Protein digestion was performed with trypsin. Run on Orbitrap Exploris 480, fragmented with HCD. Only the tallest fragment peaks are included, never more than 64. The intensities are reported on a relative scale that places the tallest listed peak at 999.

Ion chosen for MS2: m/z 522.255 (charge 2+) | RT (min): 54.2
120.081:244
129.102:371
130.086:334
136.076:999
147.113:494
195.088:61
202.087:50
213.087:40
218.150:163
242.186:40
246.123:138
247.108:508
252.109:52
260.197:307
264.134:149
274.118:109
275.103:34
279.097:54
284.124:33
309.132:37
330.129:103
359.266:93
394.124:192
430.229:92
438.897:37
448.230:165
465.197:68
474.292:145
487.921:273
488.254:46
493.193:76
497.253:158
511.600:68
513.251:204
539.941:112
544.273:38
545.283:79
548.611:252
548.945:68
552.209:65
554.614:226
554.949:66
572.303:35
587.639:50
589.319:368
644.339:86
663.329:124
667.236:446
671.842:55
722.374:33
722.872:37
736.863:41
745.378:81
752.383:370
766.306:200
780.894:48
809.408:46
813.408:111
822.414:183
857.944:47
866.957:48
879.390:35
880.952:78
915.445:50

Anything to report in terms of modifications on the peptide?
None to report.

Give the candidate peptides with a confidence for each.
QYYDDVLK, probability 99%

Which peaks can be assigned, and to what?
[(136.076, "Y immonium"), (147.113, "y1"), (667.236, "b5-H2O"), (129.102, "y1-H2O"), (752.383, "y6"), (589.319, "y5"), (130.086, "y1-NH3"), (260.197, "y2"), (513.251, "parent-H2O^2"), (766.306, "b6-H2O"), (394.124, "YDD internal"), (264.134, "a2"), (474.292, "y4"), (274.118, "b2-H2O"), (330.129, "DDV internal"), (359.266, "y3"), (493.193, "YDDV internal"), (552.209, "b4-H2O"), (279.097, "YD internal"), (915.445, "y7"), (242.186, "y2-H2O"), (879.390, "b7-H2O"), (275.103, "b2-NH3")]

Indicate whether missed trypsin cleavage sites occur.
None present.

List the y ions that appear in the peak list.
y1, y2, y3, y4, y5, y6 and y7.

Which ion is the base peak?
The annotation at m/z 136.076 is Y immonium, which stands for the immonium ion of tyrosine.

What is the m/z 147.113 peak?
m/z: 147.113 | Ion: y1 | Description: the last residue (K), charge 1+